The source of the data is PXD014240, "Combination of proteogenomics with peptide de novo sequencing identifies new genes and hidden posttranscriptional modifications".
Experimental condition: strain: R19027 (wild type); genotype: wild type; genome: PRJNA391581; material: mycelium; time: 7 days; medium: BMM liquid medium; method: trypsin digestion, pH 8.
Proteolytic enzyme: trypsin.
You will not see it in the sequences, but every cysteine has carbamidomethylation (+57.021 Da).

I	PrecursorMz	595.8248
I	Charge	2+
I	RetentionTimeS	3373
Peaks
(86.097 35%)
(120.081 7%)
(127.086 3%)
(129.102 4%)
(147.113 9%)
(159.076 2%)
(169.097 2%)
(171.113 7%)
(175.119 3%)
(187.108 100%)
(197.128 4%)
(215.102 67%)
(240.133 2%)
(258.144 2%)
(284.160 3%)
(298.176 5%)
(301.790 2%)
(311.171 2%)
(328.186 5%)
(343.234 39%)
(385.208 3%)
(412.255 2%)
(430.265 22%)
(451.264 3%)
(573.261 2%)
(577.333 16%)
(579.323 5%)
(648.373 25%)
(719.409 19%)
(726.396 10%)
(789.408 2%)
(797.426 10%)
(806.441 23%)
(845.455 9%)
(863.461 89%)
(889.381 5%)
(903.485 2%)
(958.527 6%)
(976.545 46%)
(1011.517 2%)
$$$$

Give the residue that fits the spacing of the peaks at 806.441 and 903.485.
The step is 97.044; proline (P) has residue mass 97.053 and matches it.

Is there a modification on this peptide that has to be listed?
No, nothing to report.

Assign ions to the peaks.
Imm-F at 120.081 | y_1-H2O+ at 129.102 | y_1+ at 147.113 | b_2-H2O+ at 169.097 | b_2+ at 187.108 | y_2-H2O+ at 258.144 | b_4+ at 385.208 | y_6+ at 719.409 | y_7-NH3+ at 789.408 | y_7+ at 806.441 | y_8+ at 903.485

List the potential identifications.
VSTPSFKAPEK - firm, 99%

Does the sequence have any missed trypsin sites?
1, C-terminal to K7.